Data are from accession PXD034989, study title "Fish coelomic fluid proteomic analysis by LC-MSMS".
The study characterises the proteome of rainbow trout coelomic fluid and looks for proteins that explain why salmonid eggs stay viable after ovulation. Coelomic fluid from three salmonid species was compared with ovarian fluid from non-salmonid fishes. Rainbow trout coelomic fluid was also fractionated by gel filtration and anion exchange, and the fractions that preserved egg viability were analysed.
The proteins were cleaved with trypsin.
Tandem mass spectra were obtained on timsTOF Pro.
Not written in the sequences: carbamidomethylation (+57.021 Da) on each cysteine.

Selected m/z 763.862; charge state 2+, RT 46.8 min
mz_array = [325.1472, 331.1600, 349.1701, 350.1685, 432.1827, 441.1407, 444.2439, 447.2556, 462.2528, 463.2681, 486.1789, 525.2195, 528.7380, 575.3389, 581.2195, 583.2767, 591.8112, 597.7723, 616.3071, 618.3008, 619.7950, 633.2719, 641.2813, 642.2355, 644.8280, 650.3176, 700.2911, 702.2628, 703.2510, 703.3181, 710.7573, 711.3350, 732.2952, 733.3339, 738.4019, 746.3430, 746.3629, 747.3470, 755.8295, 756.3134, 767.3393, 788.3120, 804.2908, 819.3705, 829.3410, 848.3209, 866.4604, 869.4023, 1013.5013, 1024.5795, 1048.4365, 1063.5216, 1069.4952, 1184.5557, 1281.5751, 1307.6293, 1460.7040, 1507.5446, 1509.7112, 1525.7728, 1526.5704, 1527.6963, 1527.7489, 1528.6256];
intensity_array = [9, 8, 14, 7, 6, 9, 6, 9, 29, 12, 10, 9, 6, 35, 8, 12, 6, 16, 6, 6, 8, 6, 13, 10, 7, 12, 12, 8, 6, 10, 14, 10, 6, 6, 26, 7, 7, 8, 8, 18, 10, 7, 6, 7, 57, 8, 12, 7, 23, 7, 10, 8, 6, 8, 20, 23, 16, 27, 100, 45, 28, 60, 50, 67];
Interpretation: DLNGNM[Oxidation]QYLLDSK
How sure: 99%
Competing matches: -
Modifications: oxidation on M6
Chemical formula: C64H103N17O24S
Intensity explained: 20%
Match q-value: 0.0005
Observed mass: 1525.709 Da
Peak identities: b3-18 = 325.1472, y3-18 = 331.1600, y3 = 349.1701, y4-18 = 444.2439, y4 = 462.2528, y5 = 575.3389, y11-17^2 = 641.2813, y6 = 738.4019, y7 = 866.4604, y8 = 1013.5013, b9-17 = 1048.4365, y10 = 1184.5557, y11-17 = 1281.5751